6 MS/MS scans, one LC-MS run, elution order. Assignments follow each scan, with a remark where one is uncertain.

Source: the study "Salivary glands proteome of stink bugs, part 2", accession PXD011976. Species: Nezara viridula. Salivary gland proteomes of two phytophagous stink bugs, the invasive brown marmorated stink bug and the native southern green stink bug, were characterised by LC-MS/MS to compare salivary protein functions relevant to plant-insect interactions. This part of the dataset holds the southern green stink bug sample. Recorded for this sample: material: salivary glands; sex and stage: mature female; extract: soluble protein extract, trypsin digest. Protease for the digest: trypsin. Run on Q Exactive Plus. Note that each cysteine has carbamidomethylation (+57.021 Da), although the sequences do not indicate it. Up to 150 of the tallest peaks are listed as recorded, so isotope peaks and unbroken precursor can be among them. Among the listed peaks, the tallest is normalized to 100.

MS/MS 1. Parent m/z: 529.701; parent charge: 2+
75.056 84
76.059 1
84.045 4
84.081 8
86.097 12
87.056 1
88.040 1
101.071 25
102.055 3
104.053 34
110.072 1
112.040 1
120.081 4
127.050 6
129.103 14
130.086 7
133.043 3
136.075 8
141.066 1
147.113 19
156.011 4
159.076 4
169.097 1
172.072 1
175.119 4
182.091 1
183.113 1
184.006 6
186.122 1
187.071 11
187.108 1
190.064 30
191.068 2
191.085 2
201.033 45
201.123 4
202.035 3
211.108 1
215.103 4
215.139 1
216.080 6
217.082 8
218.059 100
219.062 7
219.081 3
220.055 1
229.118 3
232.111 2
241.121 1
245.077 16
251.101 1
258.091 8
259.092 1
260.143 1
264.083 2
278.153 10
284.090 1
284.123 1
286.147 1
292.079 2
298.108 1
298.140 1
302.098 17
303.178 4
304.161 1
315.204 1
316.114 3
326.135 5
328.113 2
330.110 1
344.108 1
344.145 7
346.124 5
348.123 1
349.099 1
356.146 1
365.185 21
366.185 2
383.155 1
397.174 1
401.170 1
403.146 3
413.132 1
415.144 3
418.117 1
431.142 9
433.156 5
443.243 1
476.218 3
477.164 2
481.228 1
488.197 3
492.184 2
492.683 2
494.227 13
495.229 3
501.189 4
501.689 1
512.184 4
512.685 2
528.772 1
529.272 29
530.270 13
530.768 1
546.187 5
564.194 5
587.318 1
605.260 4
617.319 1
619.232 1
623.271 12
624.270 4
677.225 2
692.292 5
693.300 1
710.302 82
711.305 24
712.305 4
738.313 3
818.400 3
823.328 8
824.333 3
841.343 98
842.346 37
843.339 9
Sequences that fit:
1) GCMSEESMK (confident, 99%)
Modified residues: only the fixed ones | Intensity explained: 59% | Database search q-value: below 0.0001 | Measured neutral mass: 1057.387 Da
Fragment annotation:
immonium E-18 84.05
immonium K-17 84.08
immonium E 102.06
immonium M 104.05
y1-18 129.10
y1-17 130.09
immonium C(cam) 133.04
y1 147.11
a2 190.06
a2 M+1 191.07
internal-MS-28 191.09
internal-SE 217.08
b2 218.06
b2 M+1 219.06
internal-MS 219.08
internal-EE 259.09
y2-18 260.14
internal-CM-28 264.08
y2 278.15
internal-CM 292.08
internal-SEE-18 328.11
internal-MSE-18 330.11
internal-SEE 346.12
internal-MSE 348.12
b3 349.10
y3 365.19
y3 M+1 366.19
b4-18 418.12
internal-SEES 433.16
y4-18 476.22
internal-MSEE 477.16
y8-18(2+) 492.18
y8-18(2+) M+1 492.68
y4 494.23
y4 M+1 495.23
y8(2+) 501.19
y8(2+) M+1 501.69
y5-18 605.26
y5 623.27
y5 M+1 624.27
y6-18 692.29
y6-18 M+1 693.30
y6 710.30
y6 M+1 711.31
y6 M+2 712.31
y7-18 823.33
y7-18 M+1 824.33
y7 841.34
y7 M+1 842.35

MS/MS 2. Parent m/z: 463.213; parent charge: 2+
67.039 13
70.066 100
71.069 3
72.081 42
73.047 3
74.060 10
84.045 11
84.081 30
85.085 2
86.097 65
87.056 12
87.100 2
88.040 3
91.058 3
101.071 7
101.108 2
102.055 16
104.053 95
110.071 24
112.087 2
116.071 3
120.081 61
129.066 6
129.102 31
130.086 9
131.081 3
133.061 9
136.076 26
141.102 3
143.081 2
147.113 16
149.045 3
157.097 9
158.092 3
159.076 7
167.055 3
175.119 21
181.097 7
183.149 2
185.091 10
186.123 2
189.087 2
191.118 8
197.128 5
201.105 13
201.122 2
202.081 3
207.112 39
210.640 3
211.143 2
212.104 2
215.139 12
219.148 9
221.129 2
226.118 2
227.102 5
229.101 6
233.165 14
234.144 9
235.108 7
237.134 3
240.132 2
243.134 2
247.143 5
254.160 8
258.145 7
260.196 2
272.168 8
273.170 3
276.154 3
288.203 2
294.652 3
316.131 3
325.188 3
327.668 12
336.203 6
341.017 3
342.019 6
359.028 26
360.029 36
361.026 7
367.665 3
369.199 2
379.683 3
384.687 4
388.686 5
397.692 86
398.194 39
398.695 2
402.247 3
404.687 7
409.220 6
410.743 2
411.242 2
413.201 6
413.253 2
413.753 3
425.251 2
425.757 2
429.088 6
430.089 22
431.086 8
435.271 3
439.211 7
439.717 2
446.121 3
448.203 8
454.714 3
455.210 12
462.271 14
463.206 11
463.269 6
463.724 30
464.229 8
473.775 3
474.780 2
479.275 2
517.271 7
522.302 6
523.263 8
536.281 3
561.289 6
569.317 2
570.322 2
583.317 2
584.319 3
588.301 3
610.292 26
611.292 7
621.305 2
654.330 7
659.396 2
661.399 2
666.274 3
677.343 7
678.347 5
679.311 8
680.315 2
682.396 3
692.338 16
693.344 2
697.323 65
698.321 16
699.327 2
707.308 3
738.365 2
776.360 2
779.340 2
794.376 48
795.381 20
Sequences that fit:
1) MPSSNSFR (confident, 99%)
Modified residues: none | Intensity explained: 46% | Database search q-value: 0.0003 | Measured neutral mass: 924.411 Da
Fragment annotation:
immonium P 70.07
immonium P M+1 71.07
immonium N 87.06
immonium M 104.05
immonium R-17 112.09
immonium F 120.08
internal-PS-28 157.10
y1-17 158.09
y1 175.12
internal-PS 185.09
a2 201.11
internal-SN 202.08
internal-SF-28 207.11
b2 229.10
internal-SF 235.11
b3 316.13
y7-18(2+) 388.69
y7(2+) 397.69
y7(2+) M+1 398.19
y7(2+) M+2 398.70
y3 409.22
y4 523.26
y5 610.29
y5 M+1 611.29
y6-18 679.31
y6-18 M+1 680.32
y6 697.32
y6 M+1 698.32
y6 M+2 699.33
y7-18 776.36
y7 794.38
y7 M+1 795.38

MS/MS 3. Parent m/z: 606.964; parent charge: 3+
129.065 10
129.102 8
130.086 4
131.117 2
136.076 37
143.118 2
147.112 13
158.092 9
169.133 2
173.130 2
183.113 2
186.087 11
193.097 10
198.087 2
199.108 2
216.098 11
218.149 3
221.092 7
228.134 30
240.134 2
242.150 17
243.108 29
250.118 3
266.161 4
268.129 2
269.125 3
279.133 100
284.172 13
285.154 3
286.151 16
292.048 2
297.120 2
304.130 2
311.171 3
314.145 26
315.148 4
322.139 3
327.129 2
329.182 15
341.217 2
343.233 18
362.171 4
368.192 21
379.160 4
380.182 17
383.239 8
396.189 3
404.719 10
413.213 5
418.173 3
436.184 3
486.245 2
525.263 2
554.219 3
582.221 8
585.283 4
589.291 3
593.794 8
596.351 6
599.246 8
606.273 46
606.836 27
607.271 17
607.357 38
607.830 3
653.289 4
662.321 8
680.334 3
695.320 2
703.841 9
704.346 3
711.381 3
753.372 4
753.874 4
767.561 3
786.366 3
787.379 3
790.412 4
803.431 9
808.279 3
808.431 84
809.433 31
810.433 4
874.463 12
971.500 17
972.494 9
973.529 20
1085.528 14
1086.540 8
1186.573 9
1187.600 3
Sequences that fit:
1) GANAVGYTNYPDNVVHK (confident, 99%)
Modified residues: none | Intensity explained: 53% | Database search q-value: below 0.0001 | Measured neutral mass: 1817.870 Da
Fragment annotation:
b2 129.07
y1-18 129.10
y1-17 130.09
immonium Y 136.08
y1 147.11
internal-AN-28 158.09
internal-AN 186.09
internal-GY-28 193.10
internal-TN-18 198.09
internal-TN 216.10
internal-GY 221.09
internal-AVG 228.13
b3 243.11
y2-18 266.16
y2 284.17
internal-NAV 285.15
a4 286.15
b4-17 297.12
internal-GYT-18 304.13
b4 314.15
b4 M+1 315.15
internal-GYT 322.14
internal-PDN 327.13
internal-YTN 379.16
y3 383.24
b5-17 396.19
y7(2+) 404.72
b5 413.21
internal-GYTN 436.18
y8(2+) 486.25
internal-PDNVV 525.26
y10-17(2+) 585.28
y10(2+) 593.79
y5 596.35
internal-PDNVVH 662.32
y12-17(2+) 695.32
y12(2+) 703.84
y12(2+) M+1 704.35
y6 711.38
y13(2+) 753.37
y13(2+) M+1 753.87
y7-18 790.41
y7 808.43
y7 M+1 809.43
y7 M+2 810.43
y8 971.50
y9 1085.53
y9 M+1 1086.54
y10 1186.57

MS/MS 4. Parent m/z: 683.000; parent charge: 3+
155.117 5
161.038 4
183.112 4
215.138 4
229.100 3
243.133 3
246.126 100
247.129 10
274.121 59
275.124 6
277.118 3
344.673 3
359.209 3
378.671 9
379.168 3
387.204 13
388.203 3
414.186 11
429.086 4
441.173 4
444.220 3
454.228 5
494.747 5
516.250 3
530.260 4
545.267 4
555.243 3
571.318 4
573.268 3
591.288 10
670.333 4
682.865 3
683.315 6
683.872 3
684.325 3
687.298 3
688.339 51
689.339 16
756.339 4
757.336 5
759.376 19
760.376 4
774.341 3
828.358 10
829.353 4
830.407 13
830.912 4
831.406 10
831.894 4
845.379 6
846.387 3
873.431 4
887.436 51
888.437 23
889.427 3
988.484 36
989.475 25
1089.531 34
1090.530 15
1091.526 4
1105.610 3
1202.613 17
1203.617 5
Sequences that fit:
1) CLIEGNSALTTGAAPHGSYK (confident, 99%)
Modified residues: only the fixed ones | Intensity explained: 81% | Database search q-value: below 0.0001 | Measured neutral mass: 2045.978 Da
Fragment annotation:
internal-LT 215.14
internal-IE 243.13
a2 246.13
a2 M+1 247.13
b2 274.12
b2 M+1 275.12
y6(2+) 344.67
a3 359.21
internal-PHGS 379.17
b3 387.20
y9(2+) 444.22
y4 454.23
y10(2+) 494.75
b4 516.25
y11(2+) 545.27
b5 573.27
y5 591.29
y6-18 670.33
y6 688.34
y6 M+1 689.34
b7-18 756.34
y7 759.38
y7 M+1 760.38
b7 774.34
b8-17 828.36
y8 830.41
y8 M+1 831.41
b8 845.38
b8 M+1 846.39
y9 887.44
y9 M+1 888.44
y10 988.48
y11 1089.53
y11 M+1 1090.53
y11 M+2 1091.53
y12 1202.61
y12 M+1 1203.62

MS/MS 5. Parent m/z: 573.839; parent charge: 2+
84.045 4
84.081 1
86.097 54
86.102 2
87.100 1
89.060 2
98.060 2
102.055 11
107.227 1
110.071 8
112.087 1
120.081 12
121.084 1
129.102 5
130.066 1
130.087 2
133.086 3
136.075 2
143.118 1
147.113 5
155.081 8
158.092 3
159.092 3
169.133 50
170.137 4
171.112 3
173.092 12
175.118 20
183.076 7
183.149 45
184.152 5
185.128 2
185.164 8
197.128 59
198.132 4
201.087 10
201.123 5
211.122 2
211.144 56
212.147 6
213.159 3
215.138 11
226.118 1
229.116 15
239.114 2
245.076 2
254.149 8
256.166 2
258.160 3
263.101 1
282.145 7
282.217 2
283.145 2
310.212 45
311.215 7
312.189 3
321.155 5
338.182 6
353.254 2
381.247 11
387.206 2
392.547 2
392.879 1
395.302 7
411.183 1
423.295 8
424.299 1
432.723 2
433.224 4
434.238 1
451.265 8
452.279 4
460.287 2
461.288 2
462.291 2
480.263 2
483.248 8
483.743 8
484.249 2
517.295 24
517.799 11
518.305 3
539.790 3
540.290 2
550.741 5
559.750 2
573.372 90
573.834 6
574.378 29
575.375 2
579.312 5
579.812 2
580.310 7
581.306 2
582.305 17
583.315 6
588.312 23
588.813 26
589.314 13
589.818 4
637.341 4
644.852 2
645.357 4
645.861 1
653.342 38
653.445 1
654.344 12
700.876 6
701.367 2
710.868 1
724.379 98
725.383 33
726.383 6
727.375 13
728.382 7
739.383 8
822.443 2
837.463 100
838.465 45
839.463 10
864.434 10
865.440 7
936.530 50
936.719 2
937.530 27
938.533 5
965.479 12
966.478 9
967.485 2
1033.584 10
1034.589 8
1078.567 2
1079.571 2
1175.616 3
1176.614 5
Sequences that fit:
1) LPVIAAMIYR (confident, 99%)
Modified residues: none | Intensity explained: 63% | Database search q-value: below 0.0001 | Measured neutral mass: 1145.663 Da
Fragment annotation:
immonium L/I 86.10
immonium L/I M+1 87.10
immonium R-17 112.09
immonium Y 136.08
y1-17 158.09
internal-PV-28 169.13
internal-PV-28 M+1 170.14
y1 175.12
a2 183.15
a2 M+1 184.15
internal-IA 185.13
internal-VI-28 185.16
internal-PV 197.13
internal-PV M+1 198.13
b2 211.14
b2 M+1 212.15
internal-VI 213.16
internal-IAA 256.17
a3 282.22
b3 310.21
b3 M+1 311.22
y2-17 321.16
y2 338.18
internal-PVIA 381.25
internal-IAAM 387.21
a4 395.30
b4 423.30
b4 M+1 424.30
y3-17 434.24
y3 451.27
y9(2+) 517.30
y9(2+) M+1 517.80
y9(2+) M+2 518.31
prec(2+) 573.83
y4 582.31
y5 653.34
y5 M+1 654.34
y6 724.38
y6 M+1 725.38
y6 M+2 726.38
y7 837.46
y7 M+1 838.47
y7 M+2 839.46
y8 936.53
y8 M+1 937.53
y8 M+2 938.53
y9 1033.58
y9 M+1 1034.59
Probably co-isolated: EAVELPLTHFELYR [z=3] - b2 201.09, y4 580.31, y5 727.38, y6 864.43, y7 965.48, y8 1078.57, y9 1175.62

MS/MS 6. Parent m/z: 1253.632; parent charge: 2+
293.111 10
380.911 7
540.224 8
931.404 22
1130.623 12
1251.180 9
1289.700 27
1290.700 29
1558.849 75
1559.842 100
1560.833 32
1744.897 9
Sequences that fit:
1) EYVQQNWPATPLLDYALEVEK (tentative, 60%)
Measured neutral mass: 2505.249 Da
Fragment annotation:
b2 293.11
b7-17 931.40
y11 1289.70
y11 M+1 1290.70
y14 1558.85
y14 M+1 1559.84
y14 M+2 1560.83
y15 1744.90